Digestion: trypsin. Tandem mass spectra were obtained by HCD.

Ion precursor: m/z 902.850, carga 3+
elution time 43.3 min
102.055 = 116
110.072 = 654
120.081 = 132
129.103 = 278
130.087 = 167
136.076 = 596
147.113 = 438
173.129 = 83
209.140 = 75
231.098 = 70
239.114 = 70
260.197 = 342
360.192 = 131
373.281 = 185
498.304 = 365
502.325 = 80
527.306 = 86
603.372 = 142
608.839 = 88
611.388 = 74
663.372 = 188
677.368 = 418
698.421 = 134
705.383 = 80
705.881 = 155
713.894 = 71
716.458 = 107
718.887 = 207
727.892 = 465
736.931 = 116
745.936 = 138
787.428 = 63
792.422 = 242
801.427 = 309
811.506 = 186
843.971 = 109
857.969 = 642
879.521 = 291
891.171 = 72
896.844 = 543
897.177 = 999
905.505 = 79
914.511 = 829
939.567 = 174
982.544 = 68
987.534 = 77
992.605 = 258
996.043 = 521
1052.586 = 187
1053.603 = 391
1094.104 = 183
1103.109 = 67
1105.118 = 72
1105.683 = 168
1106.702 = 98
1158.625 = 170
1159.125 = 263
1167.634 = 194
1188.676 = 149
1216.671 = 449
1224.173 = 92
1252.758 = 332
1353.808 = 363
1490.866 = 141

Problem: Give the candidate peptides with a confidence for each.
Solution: RLIDLSIQNYHTFLIYITELLK
Match confidence: 0.99
Not ruled out: none

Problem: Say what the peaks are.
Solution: immonium E at 102.055, immonium H at 110.072, immonium F at 120.081, y1-H2O+ at 129.103, y1-NH3+ at 130.087, immonium Y at 136.076, y1+ at 147.113, internal TE at 231.098, internal HT at 239.114, y2+ at 260.197, y3+ at 373.281, b4+ at 498.304, y4+ at 502.325, b9++ at 527.306, y5+ at 603.372, b10++ at 608.839, b5+ at 611.388, b11++ at 677.368, b6+ at 698.421, y6+ at 716.458, b12-H2O++ at 718.887, b12++ at 727.892, y12-H2O++ at 736.931, y12++ at 745.936, b13-H2O++ at 792.422, b13++ at 801.427, b7+ at 811.506, b14++ at 857.969, y7+ at 879.521, precursor-H2O+++ at 896.844, precursor-NH3+++ at 897.177, b15-H2O++ at 905.505, b15++ at 914.511, b8+ at 939.567, b16-NH3++ at 987.534, y8+ at 992.605, b16++ at 996.043, b17++ at 1052.586, b9+ at 1053.603, b18-H2O++ at 1094.104, b18++ at 1103.109, y18++ at 1105.118, y9+ at 1105.683, b19-H2O++ at 1158.625, b19-NH3++ at 1159.125, b19++ at 1167.634, a10+ at 1188.676, b10+ at 1216.671, b20++ at 1224.173, y10+ at 1252.758, y11+ at 1353.808, y12+ at 1490.866

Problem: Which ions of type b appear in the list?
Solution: b4, b5, b6, b7, b8, b9, b10, b11, b12, b13, b14, b15, b16, b17, b18, b19 and b20.